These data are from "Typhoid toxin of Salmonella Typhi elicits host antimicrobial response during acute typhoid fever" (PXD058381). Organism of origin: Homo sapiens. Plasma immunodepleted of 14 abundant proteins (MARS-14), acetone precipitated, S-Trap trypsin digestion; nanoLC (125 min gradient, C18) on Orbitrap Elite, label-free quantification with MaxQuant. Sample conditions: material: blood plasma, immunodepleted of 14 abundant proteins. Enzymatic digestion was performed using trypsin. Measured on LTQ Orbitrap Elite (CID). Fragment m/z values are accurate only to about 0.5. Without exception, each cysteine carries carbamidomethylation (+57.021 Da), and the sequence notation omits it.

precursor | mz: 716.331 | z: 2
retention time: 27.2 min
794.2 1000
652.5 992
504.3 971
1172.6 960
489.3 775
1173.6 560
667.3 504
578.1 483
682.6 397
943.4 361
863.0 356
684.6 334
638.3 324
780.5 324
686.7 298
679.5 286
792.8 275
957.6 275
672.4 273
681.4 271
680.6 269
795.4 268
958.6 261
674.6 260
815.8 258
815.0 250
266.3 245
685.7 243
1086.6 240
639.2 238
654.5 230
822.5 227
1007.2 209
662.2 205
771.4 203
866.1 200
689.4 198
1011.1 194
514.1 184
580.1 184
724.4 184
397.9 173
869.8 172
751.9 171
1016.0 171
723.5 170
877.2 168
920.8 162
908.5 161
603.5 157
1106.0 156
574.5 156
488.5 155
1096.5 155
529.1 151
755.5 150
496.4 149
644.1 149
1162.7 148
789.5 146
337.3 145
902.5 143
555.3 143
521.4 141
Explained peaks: {"489.3": "y4", "652.5": "y5 +Y", "723.5": "y6 +A", "397.9": "y7++ +A", "957.6": "y8 +Y", "1172.6": "y10 +SQ", "667.3": "y11++ +C", "638.3": "b5", "780.5": "b7 +AA", "943.4": "b8 +Y", "1173.6": "y10 isotope"}
Candidates, best first:
1. VCSQYAAYGEKK[Formyl] [0.50]
2. VCSQYAAYGEK[Formyl]K [0.40]
Positional isomers that this scan does not fully resolve.
Protein match: Vitamin D-binding protein (GC, P02774) | Location: 219-230 | Protein's organism: Homo sapiens